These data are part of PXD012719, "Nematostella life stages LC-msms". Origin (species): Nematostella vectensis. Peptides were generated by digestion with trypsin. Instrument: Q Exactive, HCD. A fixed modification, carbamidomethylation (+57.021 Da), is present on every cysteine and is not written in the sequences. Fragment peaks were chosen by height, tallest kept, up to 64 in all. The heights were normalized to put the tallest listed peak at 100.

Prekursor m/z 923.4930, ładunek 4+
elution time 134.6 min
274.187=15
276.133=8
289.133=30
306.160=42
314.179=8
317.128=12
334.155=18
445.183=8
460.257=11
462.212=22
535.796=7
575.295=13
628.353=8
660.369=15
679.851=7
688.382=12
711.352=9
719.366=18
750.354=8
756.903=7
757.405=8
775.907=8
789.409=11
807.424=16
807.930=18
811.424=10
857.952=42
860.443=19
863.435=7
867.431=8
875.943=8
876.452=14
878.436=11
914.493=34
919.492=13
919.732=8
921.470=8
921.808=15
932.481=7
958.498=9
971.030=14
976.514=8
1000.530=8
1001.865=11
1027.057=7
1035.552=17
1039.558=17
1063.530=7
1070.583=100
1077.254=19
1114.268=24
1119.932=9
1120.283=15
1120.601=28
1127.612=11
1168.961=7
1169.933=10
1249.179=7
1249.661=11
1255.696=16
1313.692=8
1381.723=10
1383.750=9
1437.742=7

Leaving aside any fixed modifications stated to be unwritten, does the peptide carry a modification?
No, none to report.

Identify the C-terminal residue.
R (arginine).

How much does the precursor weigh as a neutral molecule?
3689.943 Da, i.e. (m/z − 1.00728) × 4.

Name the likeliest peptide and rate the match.
WFQLILQHQNELAELLTTEQGKPLAESLGEVR - very high, 99%

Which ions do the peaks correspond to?
274.187 y2; 460.257 y4; 660.369 y6; 789.409 y7; 860.443 y8; 1070.583 y10; 535.796 y10++; 1255.696 y12; 628.353 y12++; 1383.750 y13; 756.903 y14++; 807.424 y15++; 857.952 y16++; 914.493 y17++; 971.030 y18++; 1035.552 y19++; 1127.612 y21++; 1249.179 y23++; 1381.723 y25++; 921.470 y25+++; 1001.865 y27+++; 1077.254 y29+++; 1119.932 y30+++; 1168.961 y31+++; 334.155 b2; 462.212 b3; 575.295 b4; 688.382 b5; 1437.742 b11; 719.366 b11++; 775.907 b12++; 811.424 b13++; 875.943 b14++; 932.481 b15++; 1039.558 b17++; 1027.057 y19-NH3++; 445.183 b3-NH3; 867.431 b14-NH3++; 306.160 a2; 276.133 internal-FQ; 757.405 y14++ isotope; 807.930 y15++ isotope; 876.452 b14++ isotope; 921.808 y25+++ isotope

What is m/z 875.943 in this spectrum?
The annotation at m/z 875.943 is b14++, which stands for the first 14 residues (WFQLILQHQNELAE), charge 2+.

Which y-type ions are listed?
y2, y4, y6, y7, y8, y10, y12, y13, y14, y15, y16, y17, y18, y19, y21, y23, y25, y27, y29, y30 and y31.

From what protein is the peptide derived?
Succinate-semialdehyde dehydrogenase (NEMVEDRAFT_v1g162370, A7RT61), residues 79 to 110.

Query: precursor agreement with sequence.
Computed m/z 923.4927, giving +0.3 ppm error.